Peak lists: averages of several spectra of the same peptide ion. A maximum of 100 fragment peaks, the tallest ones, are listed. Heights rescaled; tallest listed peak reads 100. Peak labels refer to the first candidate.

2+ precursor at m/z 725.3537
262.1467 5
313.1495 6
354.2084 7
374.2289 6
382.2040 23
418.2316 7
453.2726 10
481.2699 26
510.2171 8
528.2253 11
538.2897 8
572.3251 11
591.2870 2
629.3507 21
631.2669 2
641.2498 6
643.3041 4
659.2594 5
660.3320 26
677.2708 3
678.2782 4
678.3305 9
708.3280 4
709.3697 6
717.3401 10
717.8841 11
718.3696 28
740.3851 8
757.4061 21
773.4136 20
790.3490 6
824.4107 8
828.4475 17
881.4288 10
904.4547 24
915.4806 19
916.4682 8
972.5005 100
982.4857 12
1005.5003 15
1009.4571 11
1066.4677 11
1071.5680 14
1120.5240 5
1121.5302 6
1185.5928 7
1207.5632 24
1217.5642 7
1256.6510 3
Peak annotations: y2 +SR 262.1467, y4 +GV 418.2316, y6 +NQ 660.3320, y7 +L 773.4136, y8 +M 904.4547, y9 +T 1005.5003, y10 +D 1120.5240, y11 +S 1207.5632, b6 677.2708, b7 +L 790.3490, y6-NH3 643.3041, b5-H2O 528.2253, b6-H2O 659.2594, y10 isotope 1121.5302
Likeliest peptide: EISDTMLNQGVSR
Confidence in the match: secure
Share of listed intensity explained: 26%
Residues whose order the peaks leave open: E1-I2, N8-Q9, G10-V11, S12-R13

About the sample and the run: Sample: Zea mays. Precursor fragmentation: CID.